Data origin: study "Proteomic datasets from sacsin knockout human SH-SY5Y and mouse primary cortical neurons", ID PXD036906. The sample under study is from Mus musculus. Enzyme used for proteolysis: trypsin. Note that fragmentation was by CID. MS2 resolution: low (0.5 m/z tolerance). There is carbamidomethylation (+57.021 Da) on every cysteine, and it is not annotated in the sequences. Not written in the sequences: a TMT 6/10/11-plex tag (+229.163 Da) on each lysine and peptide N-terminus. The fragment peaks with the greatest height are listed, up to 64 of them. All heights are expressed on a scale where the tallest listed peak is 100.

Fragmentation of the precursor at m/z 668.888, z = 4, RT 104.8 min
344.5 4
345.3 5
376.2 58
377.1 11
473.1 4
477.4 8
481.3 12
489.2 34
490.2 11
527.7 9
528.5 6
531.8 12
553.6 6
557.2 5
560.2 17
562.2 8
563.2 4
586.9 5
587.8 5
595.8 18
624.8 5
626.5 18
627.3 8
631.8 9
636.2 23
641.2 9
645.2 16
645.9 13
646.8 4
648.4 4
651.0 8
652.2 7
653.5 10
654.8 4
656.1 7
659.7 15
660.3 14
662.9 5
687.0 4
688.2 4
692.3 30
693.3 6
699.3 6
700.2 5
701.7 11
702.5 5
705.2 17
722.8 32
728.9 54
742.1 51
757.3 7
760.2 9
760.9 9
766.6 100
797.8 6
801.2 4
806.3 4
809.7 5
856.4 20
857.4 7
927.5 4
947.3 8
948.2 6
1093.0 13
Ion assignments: 376.2 is y1 | 489.2 is y2 | 560.2 is y3 | 688.2 is y4 | 481.3 is y6^2 | 531.8 is y7^2 | 595.8 is y8^2 | 645.2 is y9^2 | 701.7 is y10^2 | 766.6 is y11^2 | 557.2 is b3 | 692.3 is b11^2 | 742.1 is b12^2 | 856.4 is b14^2 | 1093.0 is b18^2 | 636.2 is b10^2 or b4-H2O | 377.1 is y1 isotope | 490.2 is y2 isotope
Assignment: ITIPEVATSELVQTCLQAIK
Certainty: 99%
Modified residues: only the fixed ones
Formula: C113[13C]8H208N26[15N]2O36S
Share of listed intensity explained: 53%
Backbone bonds with an ion: 11 of 19
Source protein: Anaphase-promoting complex subunit 1 (Anapc1, P53995)
Observed mass: 2671.523 Da
Order not shown by the fragments: I1-I3, P4-S9, C15-L16